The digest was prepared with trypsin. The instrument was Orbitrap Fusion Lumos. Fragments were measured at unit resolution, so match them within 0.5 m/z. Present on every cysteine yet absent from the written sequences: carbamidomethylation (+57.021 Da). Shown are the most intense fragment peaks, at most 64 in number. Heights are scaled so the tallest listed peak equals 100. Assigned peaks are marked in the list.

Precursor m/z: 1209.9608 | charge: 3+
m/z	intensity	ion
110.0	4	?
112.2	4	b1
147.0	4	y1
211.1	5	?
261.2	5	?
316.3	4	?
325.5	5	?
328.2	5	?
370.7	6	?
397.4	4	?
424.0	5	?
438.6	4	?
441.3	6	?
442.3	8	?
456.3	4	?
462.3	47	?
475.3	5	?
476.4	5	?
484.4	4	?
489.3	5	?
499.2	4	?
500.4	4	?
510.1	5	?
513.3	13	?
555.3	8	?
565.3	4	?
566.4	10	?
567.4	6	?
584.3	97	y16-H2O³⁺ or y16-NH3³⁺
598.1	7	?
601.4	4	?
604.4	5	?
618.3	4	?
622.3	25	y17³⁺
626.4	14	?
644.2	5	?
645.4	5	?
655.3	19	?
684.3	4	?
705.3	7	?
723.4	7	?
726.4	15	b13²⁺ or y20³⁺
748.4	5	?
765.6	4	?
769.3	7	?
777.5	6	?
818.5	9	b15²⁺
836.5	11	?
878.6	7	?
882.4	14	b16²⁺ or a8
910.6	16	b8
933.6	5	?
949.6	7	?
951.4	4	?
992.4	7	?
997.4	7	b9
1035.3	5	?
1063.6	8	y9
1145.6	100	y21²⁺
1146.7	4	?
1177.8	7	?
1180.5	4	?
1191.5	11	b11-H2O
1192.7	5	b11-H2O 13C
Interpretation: (pyro)-QGRIIQCASPDELLAKPANEFVGSFVGQDRTLK (90%)
PTMs: cyclisation to pyroglutamate on the N-terminus
Calculated monoisotopic mass: 3626.8515 Da
Precursor mass error: +2.5 ppm
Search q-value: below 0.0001
Measured neutral mass: 3626.861 Da